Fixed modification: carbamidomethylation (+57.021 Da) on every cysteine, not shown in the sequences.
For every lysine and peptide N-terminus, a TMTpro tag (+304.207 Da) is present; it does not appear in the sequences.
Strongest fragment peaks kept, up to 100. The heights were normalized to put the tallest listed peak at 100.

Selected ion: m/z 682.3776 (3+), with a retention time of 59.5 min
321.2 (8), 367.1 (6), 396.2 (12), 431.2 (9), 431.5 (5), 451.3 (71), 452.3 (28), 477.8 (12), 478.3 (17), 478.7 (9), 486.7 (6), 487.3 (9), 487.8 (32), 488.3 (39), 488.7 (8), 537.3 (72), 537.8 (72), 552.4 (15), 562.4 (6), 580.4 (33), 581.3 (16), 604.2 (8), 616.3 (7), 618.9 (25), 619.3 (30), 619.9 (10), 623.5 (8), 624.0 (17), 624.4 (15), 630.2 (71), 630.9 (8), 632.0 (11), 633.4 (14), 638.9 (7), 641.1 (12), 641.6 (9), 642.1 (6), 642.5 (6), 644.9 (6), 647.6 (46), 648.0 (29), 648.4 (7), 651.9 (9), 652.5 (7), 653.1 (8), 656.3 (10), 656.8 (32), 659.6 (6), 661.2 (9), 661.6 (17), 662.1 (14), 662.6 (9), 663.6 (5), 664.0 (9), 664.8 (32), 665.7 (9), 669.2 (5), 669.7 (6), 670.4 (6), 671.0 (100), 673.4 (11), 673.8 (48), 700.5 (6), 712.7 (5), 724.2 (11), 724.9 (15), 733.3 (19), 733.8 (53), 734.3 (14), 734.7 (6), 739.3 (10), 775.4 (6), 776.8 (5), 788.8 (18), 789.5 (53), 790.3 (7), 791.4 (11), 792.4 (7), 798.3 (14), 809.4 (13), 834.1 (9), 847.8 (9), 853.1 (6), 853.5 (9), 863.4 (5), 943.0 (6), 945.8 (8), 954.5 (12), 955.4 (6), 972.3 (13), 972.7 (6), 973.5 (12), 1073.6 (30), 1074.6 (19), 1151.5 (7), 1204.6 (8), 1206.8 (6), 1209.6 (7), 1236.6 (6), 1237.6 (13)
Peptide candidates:
1. NQGEQLVYQTEK (confident)
Calculated mass: 2044.1086 Da | Intensity explained: 31% | Backbone bonds with an ion: 7 of 11 | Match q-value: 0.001 | Species: Streptomyces formicae | Order not fixed by the main ion series: N1-G3, Q5-L6, Q9-T10
Fragment annotation: 451.3 is y1 | 580.4 is y2 | 809.4 is y4 | 486.7 is y5^2+ | 656.8 is y8^2+ | 604.2 is b3 | 487.8 is b6^2+ | 1073.6 is b7 | 537.3 is b7^2+ | 1236.6 is b8 | 619.3 is b8^2+ | 733.8 is b10^2+ | 562.4 is y2-H2O | 954.5 is y5-H2O | 673.8 is b9-H2O^2+ | 452.3 is y1 isotope | 581.3 is y2 isotope | 955.4 is y5-H2O isotope | 1074.6 is b7 isotope

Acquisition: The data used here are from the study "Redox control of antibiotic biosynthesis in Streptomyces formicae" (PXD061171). The sample comes from Streptomyces formicae. Conditions of this sample: material: whole-cell biomass; medium: SFM agar; time: 5 days growth. Digestion of the proteins employed trypsin. MS2 spectra: CID, acquired on Orbitrap Eclipse. Expect fragment mass errors of up to 0.5 m/z.